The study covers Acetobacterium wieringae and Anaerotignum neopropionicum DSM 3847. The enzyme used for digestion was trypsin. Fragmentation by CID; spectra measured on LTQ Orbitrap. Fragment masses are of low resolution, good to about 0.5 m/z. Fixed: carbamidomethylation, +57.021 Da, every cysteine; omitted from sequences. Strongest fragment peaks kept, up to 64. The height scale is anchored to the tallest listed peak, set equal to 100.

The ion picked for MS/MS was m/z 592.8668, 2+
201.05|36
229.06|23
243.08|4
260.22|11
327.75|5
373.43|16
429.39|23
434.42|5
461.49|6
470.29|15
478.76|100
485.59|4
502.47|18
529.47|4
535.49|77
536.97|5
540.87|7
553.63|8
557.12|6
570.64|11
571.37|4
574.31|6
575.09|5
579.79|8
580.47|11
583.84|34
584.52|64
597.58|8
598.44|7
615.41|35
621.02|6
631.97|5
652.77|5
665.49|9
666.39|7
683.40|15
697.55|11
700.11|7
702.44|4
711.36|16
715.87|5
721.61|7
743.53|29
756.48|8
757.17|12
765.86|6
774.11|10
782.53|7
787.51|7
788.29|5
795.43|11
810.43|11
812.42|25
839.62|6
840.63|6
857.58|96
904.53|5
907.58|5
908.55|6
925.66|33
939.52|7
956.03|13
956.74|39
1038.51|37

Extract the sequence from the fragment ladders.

Neutral mass 1183.719 Da (precursor m/z 592.8668, 2+).

y-ion series, C-terminus onward, starting at 19.018 (water plus a proton):
y2 260.22: +241.20 = possibly K/Q + L/I (order not shown)
y3 373.43: +113.21 = L/I
y4 502.47: +129.04 = E
y5 615.41: +112.94 = L/I
y6 743.53: +128.12 = K/Q
y7 857.58: +114.05 = N
y8 956.74: +99.16 = V
The whole peptide (MH+) lies 227.99 above the last y ion, matching possibly D + L/I, or E + V, or M + P, or N + N (order not shown)

For the b series, read from the N-terminus and start from a proton (1.007):
b2 229.06: +228.05 = possibly D + L/I, or E + V, or M + P, or N + N (order not shown)
b 683.40: +454.34 = a gap that this step does not resolve
b 812.42: +129.02 = E
b 925.66: +113.24 = L/I
b 1038.51: +112.85 = L/I
What remains between the final b ion and the whole peptide (MH+, less water)? 128.21 = K/Q

Putting the steps together: [gap 228.05]VN(K/Q)LELL(K/Q). This is not a full sequence. L = Leu or Ile.

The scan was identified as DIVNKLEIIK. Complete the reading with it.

- DI: calculated 228.111, observed 228.05
Calculated mass 1183.718 Da; observed 1183.719 Da.

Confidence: firm
Fragment annotation: 201.05 = a2, 229.06 = b2, 260.22 = y2, 373.43 = y3, 429.39 = y7 2+, 478.76 = y8 2+, 502.47 = y4, 535.49 = y9 2+, 583.84 = prec-H2O 2+, 615.41 = y5, 665.49 = b6-H2O, 683.40 = b6, 743.53 = y6, 795.43 = b7-NH3, 812.42 = b7, 839.62 = y7-H2O, 840.63 = y7-NH3, 857.58 = y7, 907.58 = b8-H2O, 908.55 = b8-NH3, 925.66 = b8, 939.52 = y8-NH3, 956.74 = y8, 1038.51 = b9